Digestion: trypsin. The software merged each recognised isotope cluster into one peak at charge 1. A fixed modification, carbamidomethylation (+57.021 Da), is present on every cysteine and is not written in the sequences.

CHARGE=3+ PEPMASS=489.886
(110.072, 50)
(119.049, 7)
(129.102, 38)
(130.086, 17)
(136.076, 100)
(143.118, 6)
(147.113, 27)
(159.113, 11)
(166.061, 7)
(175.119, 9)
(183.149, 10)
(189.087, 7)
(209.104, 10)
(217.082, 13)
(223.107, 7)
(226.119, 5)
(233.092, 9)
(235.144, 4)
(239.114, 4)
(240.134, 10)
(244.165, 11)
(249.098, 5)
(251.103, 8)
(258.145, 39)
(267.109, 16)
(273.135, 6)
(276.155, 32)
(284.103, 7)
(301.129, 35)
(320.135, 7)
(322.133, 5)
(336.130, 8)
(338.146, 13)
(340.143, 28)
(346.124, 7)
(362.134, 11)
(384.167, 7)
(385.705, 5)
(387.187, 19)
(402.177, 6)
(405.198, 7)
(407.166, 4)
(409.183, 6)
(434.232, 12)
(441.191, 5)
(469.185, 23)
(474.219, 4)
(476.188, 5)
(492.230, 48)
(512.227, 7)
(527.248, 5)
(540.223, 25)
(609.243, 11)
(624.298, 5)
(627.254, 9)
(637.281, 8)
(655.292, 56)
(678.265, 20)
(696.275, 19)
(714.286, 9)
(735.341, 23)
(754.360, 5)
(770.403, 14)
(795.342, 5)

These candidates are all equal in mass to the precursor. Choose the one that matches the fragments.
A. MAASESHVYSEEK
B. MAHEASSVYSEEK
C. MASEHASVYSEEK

Option B, MAHEASSVYSEEK. Ion types: b and y; matched: 7 for A, 11 for B and 8 for C.

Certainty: 99%
Ion assignments: 147.11 [y(1)+]; 276.16 [y(2)+]; 405.20 [y(3)+]; 492.23 [y(4)+]; 655.29 [y(5)+]; 754.36 [y(6)+]; 340.14 [b(3)+]; 469.19 [b(4)+]; 540.22 [b(5)+]; 627.25 [b(6)+]; 714.29 [b(7)+]; 129.10 [y(1)-H2O+]; 130.09 [y(1)-NH3+]; 258.15 [y(2)-H2O+]; 387.19 [y(3)-H2O+]; 474.22 [y(4)-H2O+]; 637.28 [y(5)-H2O+]; 322.13 [b(3)-H2O+]; 609.24 [b(6)-H2O+]; 696.28 [b(7)-H2O+]; 795.34 [b(8)-H2O+]; 441.19 [a(4)+]; 512.23 [a(5)+]; 189.09 [int SE-CO]; 209.10 [int AH]; 217.08 [int SE]; 223.11 [int YS-CO]; 233.09 [int YS-H2O]; 239.11 [int HE-CO]; 249.10 [int HE-H2O]; 251.10 [int YS]; 267.11 [int HE]; 320.14 [int AHE-H2O]; 338.15 [int AHE]; 346.12 [int SEE]; 409.18 [int AHEA]; 110.07 [H immonium]; 136.08 [Y immonium]